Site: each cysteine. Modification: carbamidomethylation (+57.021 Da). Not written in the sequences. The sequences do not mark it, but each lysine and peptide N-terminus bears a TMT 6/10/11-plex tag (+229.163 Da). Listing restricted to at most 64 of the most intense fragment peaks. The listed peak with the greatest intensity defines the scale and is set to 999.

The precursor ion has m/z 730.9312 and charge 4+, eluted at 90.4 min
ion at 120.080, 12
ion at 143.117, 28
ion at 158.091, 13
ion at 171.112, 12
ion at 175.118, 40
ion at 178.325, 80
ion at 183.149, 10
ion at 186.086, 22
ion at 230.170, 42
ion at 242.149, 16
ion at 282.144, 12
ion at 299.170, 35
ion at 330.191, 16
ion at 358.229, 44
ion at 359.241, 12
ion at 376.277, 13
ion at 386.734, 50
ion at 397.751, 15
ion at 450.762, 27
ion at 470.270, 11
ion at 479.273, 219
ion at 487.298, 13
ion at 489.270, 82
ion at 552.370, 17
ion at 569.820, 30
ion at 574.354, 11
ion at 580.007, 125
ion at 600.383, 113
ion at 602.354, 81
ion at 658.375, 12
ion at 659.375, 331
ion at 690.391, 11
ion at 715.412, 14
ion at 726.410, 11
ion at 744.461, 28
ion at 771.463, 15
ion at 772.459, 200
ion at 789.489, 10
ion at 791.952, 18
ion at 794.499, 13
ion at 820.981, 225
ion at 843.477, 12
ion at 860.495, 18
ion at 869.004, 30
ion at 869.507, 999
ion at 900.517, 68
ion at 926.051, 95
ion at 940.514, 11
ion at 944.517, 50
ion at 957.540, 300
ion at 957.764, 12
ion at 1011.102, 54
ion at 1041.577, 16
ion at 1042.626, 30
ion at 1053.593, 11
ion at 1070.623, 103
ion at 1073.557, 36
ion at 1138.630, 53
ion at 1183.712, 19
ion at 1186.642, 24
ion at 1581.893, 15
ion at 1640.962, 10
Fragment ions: 175.118 = y1 +R, 359.241 = y3 +AL, 487.298 = y4 +Q, 600.383 = y5 +I, 715.412 = y6 +D, 843.477 = y7 +Q, 944.517 = y8 +T, 1073.557 = y9 +E, 1186.642 = y10 +I, 1640.962 = y12 +PK, 820.981 = y12^2, 869.507 = y13^2 +P, 580.007 = y13^3, 926.051 = y14^2 +L, 1011.102 = y16^2 +GL, 358.229 = b1 +Q, 489.270 = b2 +M, 602.354 = b3 +L, 659.375 = b4 +G, 772.459 = b5 +L, 900.517 = b6 +Q, 957.540 = b7 +G, 1070.623 = b8 +L, 1183.712 = b9 +L, 158.091 = y1-NH3, 470.270 = y4-NH3, 860.495 = y13-H2O^2, 940.514 = b7-NH3, 1053.593 = b8-NH3, 574.354 = a3, 744.461 = a5, 1042.626 = a8, 143.117 = internal LG-CO, 171.112 = internal LG, 186.086 = internal QG, 242.149 = internal LQ, 299.170 = internal GLQ, 552.370 = internal PPK, 794.499 = internal PPKIE, 230.170 = cleaved tag
Top hit: QMLGLQGLLPPKIETQDIQALR
ID confidence: 99%
Other possibilities: none in contention
Mods: only the fixed ones
Calculated mass: 2919.6985 Da
Error: -1.0 ppm
Bonds covered: 19 of 21
From protein: NAD-dependent malic enzyme, mitochondrial (ME2, P23368)
Location: 46-67
Taxon: Homo sapiens
Residues whose order the peaks leave open: P11-K12, A20-L21

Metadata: The analysed material came from Homo sapiens. Conditions of this sample: material: cultured cells. Cleaved with trypsin. For these measurements the instrument was Orbitrap Fusion Lumos and fragmentation was done by HCD.